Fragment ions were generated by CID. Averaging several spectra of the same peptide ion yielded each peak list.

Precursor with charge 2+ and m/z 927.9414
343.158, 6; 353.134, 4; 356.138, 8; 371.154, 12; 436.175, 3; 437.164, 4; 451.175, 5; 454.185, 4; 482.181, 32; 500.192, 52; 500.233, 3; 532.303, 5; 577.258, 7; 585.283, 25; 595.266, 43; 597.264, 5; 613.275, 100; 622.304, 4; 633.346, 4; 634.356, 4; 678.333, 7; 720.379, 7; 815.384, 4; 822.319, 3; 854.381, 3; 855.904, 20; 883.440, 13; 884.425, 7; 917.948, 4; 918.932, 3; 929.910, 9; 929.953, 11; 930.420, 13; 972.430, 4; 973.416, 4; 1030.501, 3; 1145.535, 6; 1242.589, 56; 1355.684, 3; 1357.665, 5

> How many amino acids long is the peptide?
A total of 17 residues.

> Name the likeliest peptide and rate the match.
SGPEEIPDFYSTALNSK (0.99)

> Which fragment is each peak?
343.158 a4
353.134 b4-18
356.138 PEE internal
371.154 b4
482.181 b5-18
500.192 b5
532.303 y5
585.283 a6
595.266 b6-18
613.275 b6
633.346 y6
678.333 y12^2
720.379 y7
855.904 y15^2
883.440 y8
884.425 y16^2
918.932 p-18^2
972.430 b9
1030.501 y9
1145.535 y10
1242.589 y11
1355.684 y12

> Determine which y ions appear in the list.
y5, y6, y7, y8, y9, y10, y11, y12, y15 and y16.

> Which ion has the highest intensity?
m/z 613.275: b6, the first 6 residues (SGPEEI), charge 1+.